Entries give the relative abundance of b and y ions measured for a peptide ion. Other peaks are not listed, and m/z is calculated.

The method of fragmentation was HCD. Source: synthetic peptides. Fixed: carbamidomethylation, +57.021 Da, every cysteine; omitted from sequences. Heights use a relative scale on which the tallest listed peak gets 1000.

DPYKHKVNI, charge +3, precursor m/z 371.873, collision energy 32
132.102[500] "y1"
213.087[220] "b2"
246.145[130] "y2"
305.687[90] "y5++"
369.735[140] "y6++"
376.150[70] "b3"
385.203[140] "b6++"
434.737[1000] "b7++"
451.266[310] "y7++"
473.308[240] "y4"
491.759[160] "b8++"
499.793[330] "y8++"
610.367[540] "y5"
738.462[210] "y6"
769.399[50] "b6"
868.468[60] "b7"
901.525[110] "y7"

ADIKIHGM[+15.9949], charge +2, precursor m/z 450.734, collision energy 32
166.053[840] "y1"
187.071[440] "b2"
223.075[650] "y2"
300.155[60] "b3"
301.160[160] "y5++"
339.700[120] "b6++"
357.702[910] "y6++"
360.134[900] "y3"
368.211[70] "b7++"
415.215[270] "y7++"
428.250[50] "b4"
473.218[620] "y4"
541.334[260] "b5"
601.313[1000] "y5"
678.393[160] "b6"
714.397[330] "y6"
735.415[120] "b7"
829.424[140] "y7"

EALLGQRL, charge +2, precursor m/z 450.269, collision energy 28
132.102[40] "y1"
201.087[200] "b2"
288.203[20] "y2"
293.687[50] "y5++"
314.171[110] "b3"
350.229[30] "y6++"
416.262[60] "y3"
473.283[1000] "y4"
586.367[540] "y5"
699.451[180] "y6"
768.436[20] "b7"
770.488[20] "y7"